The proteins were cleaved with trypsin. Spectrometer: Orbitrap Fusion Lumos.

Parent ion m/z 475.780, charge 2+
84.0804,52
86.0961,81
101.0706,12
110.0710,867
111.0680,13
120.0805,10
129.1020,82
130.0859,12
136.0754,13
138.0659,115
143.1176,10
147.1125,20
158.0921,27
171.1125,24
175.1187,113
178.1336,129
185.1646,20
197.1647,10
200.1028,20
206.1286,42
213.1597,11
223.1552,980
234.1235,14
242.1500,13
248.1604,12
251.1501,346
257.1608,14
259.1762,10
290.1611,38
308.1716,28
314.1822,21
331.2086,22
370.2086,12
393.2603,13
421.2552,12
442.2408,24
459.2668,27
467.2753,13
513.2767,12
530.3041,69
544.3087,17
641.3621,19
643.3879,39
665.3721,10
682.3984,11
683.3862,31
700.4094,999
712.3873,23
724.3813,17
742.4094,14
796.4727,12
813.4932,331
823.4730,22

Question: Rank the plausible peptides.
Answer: HIGLAQGVR [very strong]

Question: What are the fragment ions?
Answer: {"86.0961": "immonium L/I", "101.0706": "immonium Q", "110.0710": "immonium H", "143.1176": "int(IG-CO)", "158.0921": "y1-NH3", "171.1125": "int(IG)", "175.1187": "y1", "200.1028": "int(AQ)", "223.1552": "a2", "242.1500": "int(GLA)", "251.1501": "b2", "257.1608": "y2-NH3", "290.1611": "b3-H2O", "308.1716": "b3", "314.1822": "y3-NH3", "331.2086": "y3", "370.2086": "int(GLAQ)", "393.2603": "a4", "421.2552": "b4", "442.2408": "y4-NH3", "459.2668": "y4", "513.2767": "y5-NH3", "530.3041": "y5", "643.3879": "y6", "683.3862": "y7-NH3", "700.4094": "y7", "796.4727": "y8-NH3", "813.4932": "y8"}

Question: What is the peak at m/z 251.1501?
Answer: At m/z 251.1501: b2, corresponding to the first 2 residues (HI), charge 1+.

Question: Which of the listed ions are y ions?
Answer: y1, y3, y4, y5, y6, y7 and y8.